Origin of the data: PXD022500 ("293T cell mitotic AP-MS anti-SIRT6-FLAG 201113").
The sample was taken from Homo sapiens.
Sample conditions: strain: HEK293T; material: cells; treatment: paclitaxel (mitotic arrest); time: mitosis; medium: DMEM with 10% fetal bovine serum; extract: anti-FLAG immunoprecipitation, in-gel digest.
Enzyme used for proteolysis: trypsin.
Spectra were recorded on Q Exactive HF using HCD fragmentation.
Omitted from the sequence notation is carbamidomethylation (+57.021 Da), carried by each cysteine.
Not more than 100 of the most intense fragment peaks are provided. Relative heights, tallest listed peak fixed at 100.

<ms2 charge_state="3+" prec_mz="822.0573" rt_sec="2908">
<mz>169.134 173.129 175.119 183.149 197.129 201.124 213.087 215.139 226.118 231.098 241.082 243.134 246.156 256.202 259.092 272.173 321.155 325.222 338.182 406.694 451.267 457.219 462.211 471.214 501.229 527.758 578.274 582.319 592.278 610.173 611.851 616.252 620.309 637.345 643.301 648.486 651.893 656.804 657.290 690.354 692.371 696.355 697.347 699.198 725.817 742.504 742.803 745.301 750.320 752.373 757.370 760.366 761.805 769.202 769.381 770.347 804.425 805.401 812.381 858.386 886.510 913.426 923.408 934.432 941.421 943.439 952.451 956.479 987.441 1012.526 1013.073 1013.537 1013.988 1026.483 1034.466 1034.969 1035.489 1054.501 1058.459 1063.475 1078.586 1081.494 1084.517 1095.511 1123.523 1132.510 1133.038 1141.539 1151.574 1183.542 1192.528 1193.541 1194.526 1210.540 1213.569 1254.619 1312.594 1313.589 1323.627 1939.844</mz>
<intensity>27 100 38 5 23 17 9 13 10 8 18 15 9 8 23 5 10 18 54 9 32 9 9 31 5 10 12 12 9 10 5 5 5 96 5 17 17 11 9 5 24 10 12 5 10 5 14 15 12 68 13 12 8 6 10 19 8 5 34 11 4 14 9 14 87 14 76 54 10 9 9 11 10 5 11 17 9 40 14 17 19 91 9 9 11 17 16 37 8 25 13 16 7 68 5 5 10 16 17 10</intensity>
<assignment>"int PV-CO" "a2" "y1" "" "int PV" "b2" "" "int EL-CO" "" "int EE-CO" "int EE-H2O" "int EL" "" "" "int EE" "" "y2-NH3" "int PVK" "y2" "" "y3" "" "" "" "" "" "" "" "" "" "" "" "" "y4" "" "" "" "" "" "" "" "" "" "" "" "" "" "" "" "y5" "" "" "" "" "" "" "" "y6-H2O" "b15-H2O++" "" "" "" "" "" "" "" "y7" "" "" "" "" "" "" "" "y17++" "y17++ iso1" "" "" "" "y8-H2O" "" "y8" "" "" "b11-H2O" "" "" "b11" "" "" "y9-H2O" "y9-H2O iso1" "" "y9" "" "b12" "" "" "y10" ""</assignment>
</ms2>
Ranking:
  SIPVKGAEDDELEEEADWIYR	almost certain, 99%
PTMs: none | Calculated mass: 2463.1442 Da | Precursor error: +2.4 ppm | Intensity explained: 52% | Bond coverage: 11 of 20 | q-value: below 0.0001 | Protein match: Transcription elongation factor SPT6 (SUPT6H, Q7KZ85) | Position in protein: 302-322 | Species: Homo sapiens